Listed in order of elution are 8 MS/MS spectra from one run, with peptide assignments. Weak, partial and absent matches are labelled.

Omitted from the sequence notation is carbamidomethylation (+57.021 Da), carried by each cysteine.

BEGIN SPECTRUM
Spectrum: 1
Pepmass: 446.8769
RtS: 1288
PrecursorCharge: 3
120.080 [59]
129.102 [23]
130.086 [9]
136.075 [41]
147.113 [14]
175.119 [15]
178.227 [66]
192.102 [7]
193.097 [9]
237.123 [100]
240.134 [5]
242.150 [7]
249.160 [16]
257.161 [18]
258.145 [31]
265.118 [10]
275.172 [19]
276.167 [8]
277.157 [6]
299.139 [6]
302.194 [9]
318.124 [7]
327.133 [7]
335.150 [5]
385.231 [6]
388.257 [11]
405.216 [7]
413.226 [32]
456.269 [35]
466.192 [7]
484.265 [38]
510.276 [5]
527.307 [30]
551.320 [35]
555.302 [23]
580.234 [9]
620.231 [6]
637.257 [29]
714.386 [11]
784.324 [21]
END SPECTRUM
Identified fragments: imm. F 120.080; y1 175.119; y2-NH3 318.124; y2 335.150; a4 385.231; b4 413.226; a5 456.269; y3 466.192; b5 484.265; a6 527.307; b6 555.302; y4 580.234; y5-NH3 620.231; y5 637.257; y6 784.324
Interpretation: RAGQAAFGNMCR - 99%
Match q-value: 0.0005; Precursor neutral mass: 1337.609 Da; Peptide ends: one end was not made by the enzyme; Order taken from the database: R1-Q4

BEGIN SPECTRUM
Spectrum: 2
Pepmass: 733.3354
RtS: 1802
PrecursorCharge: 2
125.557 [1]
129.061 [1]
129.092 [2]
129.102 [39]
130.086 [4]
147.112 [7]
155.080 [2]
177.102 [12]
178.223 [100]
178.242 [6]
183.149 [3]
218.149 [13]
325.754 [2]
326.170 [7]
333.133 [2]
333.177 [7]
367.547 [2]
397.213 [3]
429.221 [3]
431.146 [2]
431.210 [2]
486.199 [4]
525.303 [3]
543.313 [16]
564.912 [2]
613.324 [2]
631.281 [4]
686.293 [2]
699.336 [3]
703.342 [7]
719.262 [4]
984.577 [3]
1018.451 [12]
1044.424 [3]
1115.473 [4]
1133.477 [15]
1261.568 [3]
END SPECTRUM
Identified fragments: y1-H2O 129.102; y1-NH3 130.086; y1 147.112; a2 177.102; y2 218.149; PLD internal 326.170; y3 333.177; CPLD internal 486.199; y5-H2O 525.303; y5 543.313; y11(2+) 631.281; y6 703.342; y9 1018.451; b10-H2O 1115.473; y11 1261.568
Interpretation: GFKDGEECPLDAK - 99%
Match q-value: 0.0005; Precursor neutral mass: 1464.656 Da; Peptide ends: one end was not made by the enzyme; Order taken from the database: G1-F2, K3-D4, G5-E7, P9-L10

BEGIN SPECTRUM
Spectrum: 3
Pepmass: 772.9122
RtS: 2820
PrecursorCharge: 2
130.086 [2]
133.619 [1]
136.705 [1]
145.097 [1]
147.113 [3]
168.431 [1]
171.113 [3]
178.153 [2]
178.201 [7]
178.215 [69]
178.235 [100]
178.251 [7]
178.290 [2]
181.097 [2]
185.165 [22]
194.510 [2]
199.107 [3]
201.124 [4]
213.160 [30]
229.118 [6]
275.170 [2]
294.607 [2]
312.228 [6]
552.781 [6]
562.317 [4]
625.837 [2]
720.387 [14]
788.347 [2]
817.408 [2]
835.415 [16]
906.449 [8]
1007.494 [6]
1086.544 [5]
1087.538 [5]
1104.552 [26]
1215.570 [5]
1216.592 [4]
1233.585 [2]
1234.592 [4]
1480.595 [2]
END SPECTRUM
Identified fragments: y1-NH3 130.086; y1 147.113; PT-CO internal 171.113; PT-H2O internal 181.097; a2 185.165; PT internal 199.107; SL internal 201.124; b2 213.160; VE internal 229.118; y2 275.170; b3 312.228; y11(2+) 552.781; y5 562.317; y7 720.387; y8-H2O 817.408; y8 835.415; y9 906.449; y10 1007.494; y11-H2O 1086.544; y11-NH3 1087.538; y11 1104.552; y12-H2O 1215.570; y12 1233.585
Interpretation: VIVEPTAN(deam)GTSSLQK - 99%
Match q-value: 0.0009; Precursor neutral mass: 1543.810 Da; Order taken from the database: V1-I2, G9-T10, S11-L13

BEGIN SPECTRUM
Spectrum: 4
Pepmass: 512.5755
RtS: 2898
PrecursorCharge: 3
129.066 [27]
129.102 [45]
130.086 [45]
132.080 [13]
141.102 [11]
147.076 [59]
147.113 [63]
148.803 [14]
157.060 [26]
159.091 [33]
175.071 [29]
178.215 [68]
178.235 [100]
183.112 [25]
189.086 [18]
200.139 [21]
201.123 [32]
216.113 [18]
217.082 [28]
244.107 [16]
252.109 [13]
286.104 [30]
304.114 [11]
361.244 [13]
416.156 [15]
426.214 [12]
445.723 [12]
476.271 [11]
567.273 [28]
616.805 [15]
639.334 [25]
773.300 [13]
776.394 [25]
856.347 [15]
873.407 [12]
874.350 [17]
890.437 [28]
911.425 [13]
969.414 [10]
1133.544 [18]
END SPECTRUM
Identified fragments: y1-H2O 129.102; y1-NH3 130.086; a2 147.076; y1 147.113; b2-H2O 157.060; imm. W 159.091; b2 175.071; SE-CO internal 189.086; GW-CO internal 216.113; SE internal 217.082; GW internal 244.107; NH internal 252.109; b3-H2O 286.104; b3 304.114; y3 361.244; HYD internal 416.156; y7(2+) 445.723; y4 476.271; y9(2+) 567.273; y10(2+) 616.805; y5 639.334; y6 776.394; y7-NH3 873.407; y7 890.437; y9 1133.544
Interpretation: SSEVGWNHYDTIK - 99%
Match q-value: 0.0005; Precursor neutral mass: 1534.705 Da; Peptide ends: one end was not made by the enzyme; Order taken from the database: G5-W6, T11-I12

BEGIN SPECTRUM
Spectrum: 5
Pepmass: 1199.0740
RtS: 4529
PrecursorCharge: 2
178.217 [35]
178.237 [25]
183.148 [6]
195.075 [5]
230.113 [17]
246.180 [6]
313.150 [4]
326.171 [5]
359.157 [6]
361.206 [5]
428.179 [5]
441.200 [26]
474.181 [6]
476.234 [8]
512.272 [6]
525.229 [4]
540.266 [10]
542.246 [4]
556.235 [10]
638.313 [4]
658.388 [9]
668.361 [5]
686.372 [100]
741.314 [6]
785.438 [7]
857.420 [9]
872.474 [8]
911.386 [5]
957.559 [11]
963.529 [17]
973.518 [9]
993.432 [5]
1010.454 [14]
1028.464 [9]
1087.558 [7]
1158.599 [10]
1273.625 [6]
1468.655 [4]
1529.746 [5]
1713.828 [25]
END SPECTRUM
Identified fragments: b2 230.113; y2 246.180; PSGA internal 313.150; S(fo)PL internal 326.171; b3 359.157; y3 361.206; PLDD internal 441.200; b4 474.181; y4 476.234; PLDDV internal 540.266; PSGAQD internal 556.235; y6-H2O 668.361; y6 686.372; y7 785.438; y17(2+) 857.420; y8 872.474; y9 973.518; y10 1087.558; y11 1158.599; y12 1273.625; y15 1529.746; y17 1713.828
Interpretation: TQES(fo)PLPSGAQDANTSVPLDDVK - 80%
Precursor neutral mass: 2396.133 Da

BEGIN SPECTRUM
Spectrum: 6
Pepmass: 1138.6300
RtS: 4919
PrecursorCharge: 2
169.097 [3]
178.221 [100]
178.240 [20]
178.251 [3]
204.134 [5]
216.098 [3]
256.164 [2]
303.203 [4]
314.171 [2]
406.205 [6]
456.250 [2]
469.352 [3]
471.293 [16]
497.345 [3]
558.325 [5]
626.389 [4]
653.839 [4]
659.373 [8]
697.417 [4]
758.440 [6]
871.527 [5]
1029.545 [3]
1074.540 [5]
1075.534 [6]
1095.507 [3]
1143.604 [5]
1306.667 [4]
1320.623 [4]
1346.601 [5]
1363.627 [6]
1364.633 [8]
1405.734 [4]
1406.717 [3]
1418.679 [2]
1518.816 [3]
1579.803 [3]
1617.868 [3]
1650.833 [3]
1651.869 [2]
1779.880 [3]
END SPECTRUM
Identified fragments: y2 204.134; ASG internal 216.098; LAA internal 256.164; y3 303.203; ALE internal 314.171; a5 469.352; y5 471.293; b5 497.345; y6 558.325; b6 626.389; b13(2+) 653.839; y7 659.373; y8 758.440; y9 871.527; b12 1143.604; b13 1306.667; b14 1405.734; b15 1518.816
Interpretation: KLAALEASGSTNYVLVTSPAVGK - 99%
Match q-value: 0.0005; Precursor neutral mass: 2275.245 Da; Peptide ends: one end was not made by the enzyme; Order taken from the database: K1-L5, A7-N12, P19-A20, G22-K23

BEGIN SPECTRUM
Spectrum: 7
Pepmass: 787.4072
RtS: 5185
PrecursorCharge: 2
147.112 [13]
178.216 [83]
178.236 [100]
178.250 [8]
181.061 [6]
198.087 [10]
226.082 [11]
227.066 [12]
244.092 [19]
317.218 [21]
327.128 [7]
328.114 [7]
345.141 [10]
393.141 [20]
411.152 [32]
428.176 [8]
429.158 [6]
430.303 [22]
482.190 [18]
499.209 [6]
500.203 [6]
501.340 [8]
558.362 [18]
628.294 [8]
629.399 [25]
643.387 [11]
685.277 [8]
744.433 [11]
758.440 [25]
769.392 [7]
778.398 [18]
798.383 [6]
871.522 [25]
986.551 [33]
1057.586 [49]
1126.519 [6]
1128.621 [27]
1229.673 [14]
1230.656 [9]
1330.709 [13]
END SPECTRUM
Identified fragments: y1 147.112; b2-H2O 226.082; b2-NH3 227.066; b2 244.092; y3 317.218; b3-H2O 327.128; b3-NH3 328.114; b3 345.141; b4-H2O 428.176; b4-NH3 429.158; y4 430.303; b5-H2O 499.209; b5-NH3 500.203; y5 501.340; y6 558.362; y7 629.399; b7-H2O 685.277; y8 758.440; parent-H2O(2+) 778.398; y9 871.522; y10 986.551; y11 1057.586; y12 1128.621; y13 1229.673; y14 1330.709
Interpretation: QDTTAADLEAGALGLK - 99%
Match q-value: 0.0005; Precursor neutral mass: 1572.800 Da; Peptide ends: one end was not made by the enzyme; Order taken from the database: Q1-D2, G14-L15

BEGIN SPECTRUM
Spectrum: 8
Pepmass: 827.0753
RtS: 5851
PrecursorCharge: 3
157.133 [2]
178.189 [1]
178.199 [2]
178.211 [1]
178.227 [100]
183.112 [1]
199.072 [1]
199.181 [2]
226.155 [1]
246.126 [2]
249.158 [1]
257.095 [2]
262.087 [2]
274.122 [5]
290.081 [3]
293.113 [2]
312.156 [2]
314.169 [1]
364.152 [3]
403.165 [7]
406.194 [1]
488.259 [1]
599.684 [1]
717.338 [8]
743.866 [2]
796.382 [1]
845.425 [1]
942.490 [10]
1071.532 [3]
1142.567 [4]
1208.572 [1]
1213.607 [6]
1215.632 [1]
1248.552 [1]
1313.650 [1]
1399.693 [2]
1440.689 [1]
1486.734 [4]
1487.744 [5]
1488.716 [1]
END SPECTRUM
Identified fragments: a2 246.126; b2 274.122; EAI internal 314.169; YEA internal 364.152; b3 403.165; ELY internal 406.194; y6 717.338; y14(2+) 743.866; y7 845.425; y8 942.490; y9 1071.532; y10 1142.567; y11 1213.607; y13 1399.693; y14 1486.734; y14 isotope 1487.744
Interpretation: LCELYEAISSVAAEPKPQESEK picked at isotope +1 - 90%
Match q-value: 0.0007; Precursor neutral mass: 2478.204 Da (M+1 peak); Order taken from the database: L1-C2, L4-I8, S10-V11, P17-K22

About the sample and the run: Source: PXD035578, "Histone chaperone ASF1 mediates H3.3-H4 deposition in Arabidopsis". The material is from Arabidopsis thaliana. Experimental condition: strain: Col-0; method: IP-MS, 140 min gradient, Orbitrap. The digesting enzyme was trypsin. Peptides were fragmented with HCD.